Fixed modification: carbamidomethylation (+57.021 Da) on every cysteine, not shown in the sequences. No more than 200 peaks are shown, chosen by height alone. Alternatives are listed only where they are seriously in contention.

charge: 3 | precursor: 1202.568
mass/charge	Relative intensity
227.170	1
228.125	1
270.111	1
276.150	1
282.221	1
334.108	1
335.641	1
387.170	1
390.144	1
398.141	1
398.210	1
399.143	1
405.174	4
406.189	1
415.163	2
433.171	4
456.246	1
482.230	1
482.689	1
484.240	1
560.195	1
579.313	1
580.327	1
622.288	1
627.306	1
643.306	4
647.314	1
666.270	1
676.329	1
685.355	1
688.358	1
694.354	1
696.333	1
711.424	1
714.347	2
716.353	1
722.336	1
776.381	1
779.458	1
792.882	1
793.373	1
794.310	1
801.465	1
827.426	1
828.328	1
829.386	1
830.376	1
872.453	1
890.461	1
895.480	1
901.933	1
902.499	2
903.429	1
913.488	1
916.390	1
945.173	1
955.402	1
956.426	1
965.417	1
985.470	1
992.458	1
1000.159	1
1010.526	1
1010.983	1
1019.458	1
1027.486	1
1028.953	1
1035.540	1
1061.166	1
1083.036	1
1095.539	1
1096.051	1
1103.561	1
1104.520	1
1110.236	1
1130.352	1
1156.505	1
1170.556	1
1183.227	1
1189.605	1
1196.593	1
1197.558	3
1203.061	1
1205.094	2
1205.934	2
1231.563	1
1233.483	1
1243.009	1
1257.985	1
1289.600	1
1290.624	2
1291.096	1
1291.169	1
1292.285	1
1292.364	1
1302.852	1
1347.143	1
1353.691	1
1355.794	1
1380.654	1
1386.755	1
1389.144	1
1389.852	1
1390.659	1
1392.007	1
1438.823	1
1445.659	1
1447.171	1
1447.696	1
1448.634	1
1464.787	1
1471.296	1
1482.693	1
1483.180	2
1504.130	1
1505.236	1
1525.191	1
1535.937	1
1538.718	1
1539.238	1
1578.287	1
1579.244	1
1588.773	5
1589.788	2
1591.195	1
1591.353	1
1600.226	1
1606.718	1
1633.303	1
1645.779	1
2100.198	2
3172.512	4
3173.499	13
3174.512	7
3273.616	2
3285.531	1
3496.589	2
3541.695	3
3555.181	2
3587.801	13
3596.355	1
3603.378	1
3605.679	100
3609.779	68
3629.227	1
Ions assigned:
  902.499 y9
  1447.696 y13
  792.882 y14++
  901.933 y16++
  1389.144 y25++
  1538.718 y28++
  3173.499 y29
  334.108 b3
  433.171 b4
  643.306 b6
  714.347 b7
  829.386 b8
  916.390 b9
  1380.654 y25-NH3++
  415.163 b4-H2O
  579.313 b6-CH4SO
  696.333 b7-H2O
  3605.679 precursor
  3174.512 y29 isotope
Assignment: M[Oxidation]GEVPLADSILCDGLTDAFHNYHMGITAENVAK (60%); else something unlisted (40%)

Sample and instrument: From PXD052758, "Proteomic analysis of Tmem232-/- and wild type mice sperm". Organism(s): Mus musculus. Recorded for this sample: material: sperm from caudal epididymis; time: 8 weeks old; multiplexed genotypes: Tmem232 knockout and wild type. Protein digestion was performed with trypsin. Instrument: timsTOF Pro. Fragment m/z values are singly charged equivalents where a charge could be assigned, and as recorded otherwise.